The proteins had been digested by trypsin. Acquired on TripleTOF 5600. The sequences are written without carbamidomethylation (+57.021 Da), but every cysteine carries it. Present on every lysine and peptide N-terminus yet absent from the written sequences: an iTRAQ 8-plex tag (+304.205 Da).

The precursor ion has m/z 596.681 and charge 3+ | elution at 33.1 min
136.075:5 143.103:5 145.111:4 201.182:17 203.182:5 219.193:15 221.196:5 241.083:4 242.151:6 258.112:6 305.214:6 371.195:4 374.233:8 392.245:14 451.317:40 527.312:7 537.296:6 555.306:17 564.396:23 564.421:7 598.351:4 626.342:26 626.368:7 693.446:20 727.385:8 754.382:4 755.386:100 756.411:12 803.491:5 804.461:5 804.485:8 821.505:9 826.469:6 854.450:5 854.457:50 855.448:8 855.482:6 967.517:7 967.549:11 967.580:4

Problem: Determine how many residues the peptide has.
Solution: The peptide has 10 residues.

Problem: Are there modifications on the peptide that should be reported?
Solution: The answer is no.

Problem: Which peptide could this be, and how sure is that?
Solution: SYAEVLQELK - secure, 99%

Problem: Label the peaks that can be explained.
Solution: [(136.08, "Y immonium"), (242.15, "int. LQ"), (305.21, "intact tag"), (371.20, "int. LQE"), (392.25, "b_1"), (451.32, "y_1"), (527.31, "a_2"), (537.30, "b_2-18"), (555.31, "b_2"), (564.40, "y_2"), (598.35, "a_3"), (626.34, "b_3"), (693.45, "y_3"), (755.39, "b_4"), (803.49, "y_4-18"), (804.49, "y_4-17"), (821.51, "y_4"), (854.46, "b_5"), (967.55, "b_6")]

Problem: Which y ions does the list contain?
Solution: y1, y2, y3 and y4.

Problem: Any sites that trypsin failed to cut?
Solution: No missed sites.

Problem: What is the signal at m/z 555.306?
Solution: Identity of m/z 555.306: b_2 - the first 2 residues (SY), charge 1+.